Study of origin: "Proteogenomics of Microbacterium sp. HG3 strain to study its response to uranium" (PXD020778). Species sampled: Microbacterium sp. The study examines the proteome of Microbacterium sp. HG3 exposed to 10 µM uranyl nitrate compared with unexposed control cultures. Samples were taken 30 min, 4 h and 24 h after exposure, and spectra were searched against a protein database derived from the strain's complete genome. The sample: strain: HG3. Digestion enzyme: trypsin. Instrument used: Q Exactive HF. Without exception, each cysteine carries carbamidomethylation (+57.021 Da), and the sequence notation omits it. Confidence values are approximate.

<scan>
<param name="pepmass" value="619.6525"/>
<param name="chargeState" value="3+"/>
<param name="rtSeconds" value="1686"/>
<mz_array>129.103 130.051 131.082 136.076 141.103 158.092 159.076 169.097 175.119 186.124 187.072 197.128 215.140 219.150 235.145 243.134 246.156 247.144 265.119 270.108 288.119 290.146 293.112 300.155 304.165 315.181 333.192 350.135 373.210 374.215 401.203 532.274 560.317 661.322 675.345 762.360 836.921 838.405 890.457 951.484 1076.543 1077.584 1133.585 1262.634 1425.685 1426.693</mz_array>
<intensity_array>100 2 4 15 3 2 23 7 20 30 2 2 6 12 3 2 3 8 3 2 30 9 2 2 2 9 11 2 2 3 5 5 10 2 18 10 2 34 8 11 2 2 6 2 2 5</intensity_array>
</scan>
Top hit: GKFVYEGSVKTEIEDR
Conf.: almost certain
Modifications: none
Elemental formula: C82H129N21O28
Intensity explained: 32%
Bonds covered: 11 of 15
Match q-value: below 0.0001
Measured neutral mass: 1855.936 Da
Order not fixed by the main ion series: G1-K2, G7-V9, I13-E14
Assignments: y_1 (175.119), y_2 (290.146), y_4 (532.274), y_5 (661.322), y_6 (762.360), y_7 (890.457), y_10 (1133.585), y_11 (1262.634), y_12 (1425.685), b_2 (186.124), b_3 (333.192), y_1-NH3 (158.092), b_2-NH3 (169.097), b_3-H2O (315.181), b_10-H2O (1077.584), internal YEG (350.135), imm. Y (136.076)
Likely interfering peptide: TGEIYDSVQAR, 2+, precursor 619.80. Ions: b_2 (159.076), y_2 (246.156), b_3 (288.119), y_3 (374.215), b_4 (401.203), y_5 (560.317), y_6 (675.345), y_7 (838.405), y_8 (951.484)